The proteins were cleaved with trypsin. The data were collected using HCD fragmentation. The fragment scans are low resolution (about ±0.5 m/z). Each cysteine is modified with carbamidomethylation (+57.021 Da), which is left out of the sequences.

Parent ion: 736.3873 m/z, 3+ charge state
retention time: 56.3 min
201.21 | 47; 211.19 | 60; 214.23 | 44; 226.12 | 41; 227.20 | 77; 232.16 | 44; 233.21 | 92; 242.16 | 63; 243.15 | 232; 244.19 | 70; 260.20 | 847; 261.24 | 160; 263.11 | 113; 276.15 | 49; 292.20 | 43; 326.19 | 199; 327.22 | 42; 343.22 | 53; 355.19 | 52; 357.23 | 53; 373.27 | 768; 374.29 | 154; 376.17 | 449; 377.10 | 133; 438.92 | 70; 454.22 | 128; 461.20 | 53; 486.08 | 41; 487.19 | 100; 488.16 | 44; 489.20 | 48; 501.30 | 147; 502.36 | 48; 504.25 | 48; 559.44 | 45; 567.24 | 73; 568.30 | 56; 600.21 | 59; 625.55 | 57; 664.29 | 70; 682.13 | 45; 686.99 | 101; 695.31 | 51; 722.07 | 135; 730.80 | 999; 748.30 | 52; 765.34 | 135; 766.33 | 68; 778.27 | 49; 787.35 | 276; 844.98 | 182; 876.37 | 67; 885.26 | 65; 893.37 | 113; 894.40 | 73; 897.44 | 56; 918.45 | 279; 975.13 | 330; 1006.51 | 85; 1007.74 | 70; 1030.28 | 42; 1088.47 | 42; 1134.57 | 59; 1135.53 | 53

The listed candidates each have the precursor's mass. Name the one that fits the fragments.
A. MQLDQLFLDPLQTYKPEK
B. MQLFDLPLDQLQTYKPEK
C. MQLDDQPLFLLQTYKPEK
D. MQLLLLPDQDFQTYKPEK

B
The b and y ion matches total 12 for A, 18 for B, 12 for C and 10 for D.

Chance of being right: 99%
Labelled peaks: 260.20 = b2, 373.27 = y3, 918.45 = y15++ or b15++, 787.35 = y13++, 243.15 = b2-NH3, 374.29 = y3 iso1, 501.30 = y4, 765.34 = y6, 722.07 = b12++, 893.37 = y7, 1006.51 = y8, 894.40 = y7 iso1, 664.29 = y5, 766.33 = y6 iso1, 1134.57 = y9, 625.55 = y10++, 1135.53 = y9 iso1, 276.15 = y2, 502.36 = y4 iso1, 682.13 = y11++, 232.16 = a2